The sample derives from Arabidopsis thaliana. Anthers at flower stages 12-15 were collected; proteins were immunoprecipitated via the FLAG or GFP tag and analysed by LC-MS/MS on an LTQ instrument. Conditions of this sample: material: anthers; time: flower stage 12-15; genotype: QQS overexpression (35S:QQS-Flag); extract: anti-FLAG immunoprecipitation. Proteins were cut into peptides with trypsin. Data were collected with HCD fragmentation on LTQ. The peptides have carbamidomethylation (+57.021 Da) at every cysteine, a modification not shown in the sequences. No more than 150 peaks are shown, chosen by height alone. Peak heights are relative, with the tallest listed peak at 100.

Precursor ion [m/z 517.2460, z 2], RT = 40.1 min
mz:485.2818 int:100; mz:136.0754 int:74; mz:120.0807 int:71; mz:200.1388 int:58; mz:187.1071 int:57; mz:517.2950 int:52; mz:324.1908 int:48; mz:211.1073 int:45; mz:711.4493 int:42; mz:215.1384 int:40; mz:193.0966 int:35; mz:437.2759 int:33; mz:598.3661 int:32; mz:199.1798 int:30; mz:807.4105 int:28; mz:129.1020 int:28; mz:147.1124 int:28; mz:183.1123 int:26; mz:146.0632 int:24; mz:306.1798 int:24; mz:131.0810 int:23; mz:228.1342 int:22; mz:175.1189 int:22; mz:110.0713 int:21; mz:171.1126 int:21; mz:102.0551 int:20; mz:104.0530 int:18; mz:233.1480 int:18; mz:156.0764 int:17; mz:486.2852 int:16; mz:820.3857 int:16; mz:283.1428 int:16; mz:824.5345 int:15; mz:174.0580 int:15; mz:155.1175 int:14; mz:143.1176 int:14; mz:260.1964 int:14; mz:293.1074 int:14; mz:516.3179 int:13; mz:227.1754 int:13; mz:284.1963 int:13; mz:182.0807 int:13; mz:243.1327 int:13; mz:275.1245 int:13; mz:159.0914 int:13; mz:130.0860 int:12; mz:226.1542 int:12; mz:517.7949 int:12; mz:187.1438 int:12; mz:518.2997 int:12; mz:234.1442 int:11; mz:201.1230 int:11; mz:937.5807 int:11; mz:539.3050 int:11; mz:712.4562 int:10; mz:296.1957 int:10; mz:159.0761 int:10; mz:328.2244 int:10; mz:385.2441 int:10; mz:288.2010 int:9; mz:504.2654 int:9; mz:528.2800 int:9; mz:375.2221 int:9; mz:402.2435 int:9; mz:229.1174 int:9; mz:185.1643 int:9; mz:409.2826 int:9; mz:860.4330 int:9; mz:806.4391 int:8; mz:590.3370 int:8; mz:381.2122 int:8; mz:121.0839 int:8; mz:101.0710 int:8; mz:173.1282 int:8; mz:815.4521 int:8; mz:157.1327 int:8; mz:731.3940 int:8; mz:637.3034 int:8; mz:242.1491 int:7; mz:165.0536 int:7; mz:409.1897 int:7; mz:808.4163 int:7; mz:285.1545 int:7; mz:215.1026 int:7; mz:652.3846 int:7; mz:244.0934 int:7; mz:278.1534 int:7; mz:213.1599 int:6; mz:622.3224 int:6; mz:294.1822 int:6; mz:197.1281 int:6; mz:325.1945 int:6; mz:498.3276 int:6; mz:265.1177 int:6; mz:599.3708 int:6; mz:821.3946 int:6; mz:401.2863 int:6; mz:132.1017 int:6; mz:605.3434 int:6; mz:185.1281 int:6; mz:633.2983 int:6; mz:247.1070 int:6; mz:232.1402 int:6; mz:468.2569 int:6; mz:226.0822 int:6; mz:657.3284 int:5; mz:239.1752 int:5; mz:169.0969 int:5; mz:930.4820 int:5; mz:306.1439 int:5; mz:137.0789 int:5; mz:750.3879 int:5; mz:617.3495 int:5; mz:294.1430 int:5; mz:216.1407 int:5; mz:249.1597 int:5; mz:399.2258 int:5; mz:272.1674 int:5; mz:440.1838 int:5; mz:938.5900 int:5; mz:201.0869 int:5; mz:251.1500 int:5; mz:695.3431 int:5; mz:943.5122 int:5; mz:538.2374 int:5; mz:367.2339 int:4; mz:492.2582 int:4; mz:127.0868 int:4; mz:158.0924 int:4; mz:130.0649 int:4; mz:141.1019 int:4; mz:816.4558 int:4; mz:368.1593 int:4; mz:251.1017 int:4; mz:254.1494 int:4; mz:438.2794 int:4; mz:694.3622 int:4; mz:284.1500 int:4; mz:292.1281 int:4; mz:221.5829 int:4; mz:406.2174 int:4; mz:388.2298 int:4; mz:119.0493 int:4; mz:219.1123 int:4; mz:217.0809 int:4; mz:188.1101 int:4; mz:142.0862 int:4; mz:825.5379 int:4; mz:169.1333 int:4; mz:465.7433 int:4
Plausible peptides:
- (ac)-MENLEDLK, probability 0.90
Modifications: acetylation on the N-terminus; Elemental formula: C43H72N10O17S; Calculated monoisotopic mass: 1032.4798 Da; Error: -2.2 ppm; Intensity explained: 10%; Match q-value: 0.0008; Measured neutral mass: 1032.477 Da; Residues whose order the peaks leave open: none
Labelled peaks:
Imm-E 102.06
Imm-M 104.05
y1-H2O 129.10
y1-NH3 130.09
a1 146.06
y1 147.11
b1 174.06
y2 260.20
y3 375.22
y4 504.27
y5 617.35
y6 731.39
y7 860.43
Likely also present: IEYSLQYIHGIGR (3+, m/z 516.94): y1 175.12, y2 232.14, b2 243.13, y4 402.24, y5 539.31, y6 652.38, y7 815.45, y8 943.51